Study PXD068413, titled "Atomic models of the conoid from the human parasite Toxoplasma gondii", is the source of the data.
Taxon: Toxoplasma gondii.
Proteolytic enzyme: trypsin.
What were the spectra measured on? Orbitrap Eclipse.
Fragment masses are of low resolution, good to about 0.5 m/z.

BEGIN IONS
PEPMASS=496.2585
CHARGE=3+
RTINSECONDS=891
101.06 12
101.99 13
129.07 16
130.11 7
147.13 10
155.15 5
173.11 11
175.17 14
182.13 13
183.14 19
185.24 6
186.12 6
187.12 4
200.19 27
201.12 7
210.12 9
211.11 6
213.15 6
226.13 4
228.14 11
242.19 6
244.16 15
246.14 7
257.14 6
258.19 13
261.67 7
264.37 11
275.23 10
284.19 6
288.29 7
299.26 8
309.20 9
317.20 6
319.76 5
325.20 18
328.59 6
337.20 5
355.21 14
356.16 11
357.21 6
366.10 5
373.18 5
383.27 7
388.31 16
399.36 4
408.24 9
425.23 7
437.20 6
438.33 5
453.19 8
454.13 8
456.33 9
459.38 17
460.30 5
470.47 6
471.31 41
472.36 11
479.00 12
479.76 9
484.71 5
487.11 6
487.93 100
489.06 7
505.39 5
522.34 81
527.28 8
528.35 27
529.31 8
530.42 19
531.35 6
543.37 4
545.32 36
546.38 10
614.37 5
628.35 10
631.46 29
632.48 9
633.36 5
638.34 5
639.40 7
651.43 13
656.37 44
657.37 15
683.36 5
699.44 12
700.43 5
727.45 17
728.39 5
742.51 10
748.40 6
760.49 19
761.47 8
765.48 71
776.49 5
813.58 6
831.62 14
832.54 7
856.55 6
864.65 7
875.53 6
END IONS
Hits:
1. RAAGDGQAETAALQK (99%)
PTMs: none | Formula: C60H103N21O23 | Calculated mass: 1485.7536 Da | Precursor mass error: +0.1 ppm | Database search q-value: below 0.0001 | From protein: G protein gamma domain-containing protein (TGME49_252880, S8FDT0) | Protein's organism: Toxoplasma gondii | Measured neutral mass: 1485.754 Da
Identified fragments: 147.13: y1, 200.19: a2, 228.14: b2, 258.19: y2-NH3, 275.23: y2, 299.26: b3, 355.21: b8-H2O²⁺, 388.31: y3, 459.38: y4, 460.30: y4 M+1, 471.31: b5, 472.36: b5 M+1, 528.35: b6, 529.31: b6 M+1, 530.42: y5, 531.35: y5 M+1, 631.46: y6, 632.48: y6 M+1, 638.34: b7-H2O, 656.37: b7, 657.37: b7 M+1, 727.45: b8, 728.39: b8 M+1, 742.51: y7-H2O, 760.49: y7, 761.47: y7 M+1, 831.62: y8, 832.54: y8 M+1, 856.55: b9